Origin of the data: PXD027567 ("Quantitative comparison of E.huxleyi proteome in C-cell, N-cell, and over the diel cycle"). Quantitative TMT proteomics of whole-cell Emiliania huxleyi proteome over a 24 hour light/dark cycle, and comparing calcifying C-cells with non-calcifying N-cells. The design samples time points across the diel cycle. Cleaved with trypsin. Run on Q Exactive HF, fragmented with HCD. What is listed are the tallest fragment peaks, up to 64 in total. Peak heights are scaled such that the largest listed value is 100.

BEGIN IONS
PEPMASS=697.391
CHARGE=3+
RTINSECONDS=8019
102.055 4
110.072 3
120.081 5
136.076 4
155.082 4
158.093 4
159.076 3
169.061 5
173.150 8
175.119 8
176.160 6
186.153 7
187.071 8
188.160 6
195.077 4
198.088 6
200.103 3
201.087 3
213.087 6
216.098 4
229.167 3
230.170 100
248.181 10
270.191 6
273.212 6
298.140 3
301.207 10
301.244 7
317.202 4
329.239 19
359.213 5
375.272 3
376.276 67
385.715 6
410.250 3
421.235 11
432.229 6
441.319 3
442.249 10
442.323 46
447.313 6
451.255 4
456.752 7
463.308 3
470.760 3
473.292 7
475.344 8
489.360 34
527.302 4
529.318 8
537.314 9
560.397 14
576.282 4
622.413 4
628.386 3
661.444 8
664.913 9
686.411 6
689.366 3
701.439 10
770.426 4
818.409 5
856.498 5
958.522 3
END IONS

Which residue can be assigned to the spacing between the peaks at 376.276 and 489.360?
Observed difference: 113.084. Matching residue: leucine or isoleucine (L/I). Residue mass: 113.084.

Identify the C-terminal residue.
Lysine [K].

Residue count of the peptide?
Length: 16 residues.

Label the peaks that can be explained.
376.276: y1 +K(+229.16), 489.360: y2 +I, 560.397: y3 +A, 661.444: y4 +T, 329.239: b1 +(+229.16)-V, 442.323: b2 +L, 686.411: b4 +PM(+15.99), 958.522: b7 +NTG, 622.413: b4-CH4SO, 301.244: a1, 102.055: imm(E), 230.170: tag ion

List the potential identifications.
(+229.16)-VLPM(+15.99)NTGVEGGETAIK(+229.16) (very high, 99%)
Likely interfering peptide: (+229.16)-SDGSIEVLK(+229.16)PEVK(+229.16) (3+, m/z 696.76): 432.229: b2, 475.344: y2, 576.282: b4, 689.366: b5, 701.439: y4, 818.409: b6